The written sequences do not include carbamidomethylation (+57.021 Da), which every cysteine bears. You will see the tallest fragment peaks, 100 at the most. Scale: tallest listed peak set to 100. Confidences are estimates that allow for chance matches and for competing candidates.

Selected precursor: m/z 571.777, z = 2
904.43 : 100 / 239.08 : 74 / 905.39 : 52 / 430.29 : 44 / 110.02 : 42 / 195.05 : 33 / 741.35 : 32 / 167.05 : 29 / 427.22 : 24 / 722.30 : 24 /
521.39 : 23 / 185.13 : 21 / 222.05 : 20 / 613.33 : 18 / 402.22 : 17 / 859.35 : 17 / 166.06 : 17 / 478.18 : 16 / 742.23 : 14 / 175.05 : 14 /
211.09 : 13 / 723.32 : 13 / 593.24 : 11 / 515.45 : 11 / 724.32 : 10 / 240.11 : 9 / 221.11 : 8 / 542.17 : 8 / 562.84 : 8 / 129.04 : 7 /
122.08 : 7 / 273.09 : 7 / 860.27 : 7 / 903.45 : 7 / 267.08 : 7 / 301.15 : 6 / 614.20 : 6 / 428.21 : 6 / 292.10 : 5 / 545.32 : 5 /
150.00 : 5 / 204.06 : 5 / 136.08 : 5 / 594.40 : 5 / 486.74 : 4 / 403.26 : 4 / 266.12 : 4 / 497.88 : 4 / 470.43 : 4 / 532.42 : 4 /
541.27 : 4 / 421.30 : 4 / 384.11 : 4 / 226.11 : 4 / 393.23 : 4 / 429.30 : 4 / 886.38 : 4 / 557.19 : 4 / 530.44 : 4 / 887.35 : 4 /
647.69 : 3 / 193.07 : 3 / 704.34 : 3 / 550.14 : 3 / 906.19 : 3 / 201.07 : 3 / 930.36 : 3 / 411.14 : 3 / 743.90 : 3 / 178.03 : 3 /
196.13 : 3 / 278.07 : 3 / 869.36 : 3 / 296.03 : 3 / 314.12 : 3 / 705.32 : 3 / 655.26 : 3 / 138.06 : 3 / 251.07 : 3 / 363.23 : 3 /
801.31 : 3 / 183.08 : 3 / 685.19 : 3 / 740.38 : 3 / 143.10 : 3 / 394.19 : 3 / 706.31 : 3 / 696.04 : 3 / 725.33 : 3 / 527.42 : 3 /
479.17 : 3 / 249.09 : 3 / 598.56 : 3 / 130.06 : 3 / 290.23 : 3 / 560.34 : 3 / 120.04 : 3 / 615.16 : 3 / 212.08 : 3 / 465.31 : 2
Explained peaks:
imm H: 110.02
imm Y: 136.08
y1-H2O: 167.05
y1: 185.13
a2: 211.09
b2-H2O: 221.11
b2-NH3: 222.05
b2: 239.08
y2: 314.12
b3-H2O: 384.11
b3: 402.22
b3 M+1: 403.26
y3: 427.22
y3 M+1: 428.21
y8^2+: 521.39
y4: 542.17
prec-H2O^2+: 562.84
y5: 613.33
y5 M+1: 614.20
y6: 741.35
y6 M+1: 742.23
y7-H2O: 886.38
y7: 904.43
y7 M+1: 905.39
Match: THYQADIER(+10.01)
Assignment confidence: 99%
Elemental formula: C42[13C]6H73N11[15N]4O17 | Intensity explained: 54% | Backbone bonds with an ion: 8 of 8 | Source protein: Fatty acid CoA ligase Acsl3 (ACSL3, O95573) | Location: 707-715 | Protein's organism: Homo sapiens | Residues the ladder does not order: none

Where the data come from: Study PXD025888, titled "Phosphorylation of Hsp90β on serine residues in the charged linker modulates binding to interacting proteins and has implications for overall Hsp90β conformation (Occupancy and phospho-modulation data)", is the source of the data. Species: Homo sapiens. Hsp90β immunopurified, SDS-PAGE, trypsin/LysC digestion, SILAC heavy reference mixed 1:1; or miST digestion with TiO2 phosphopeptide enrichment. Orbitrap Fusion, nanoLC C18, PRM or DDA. Mass spectrometer: Orbitrap Fusion. Expect fragment mass errors of up to 0.5 m/z.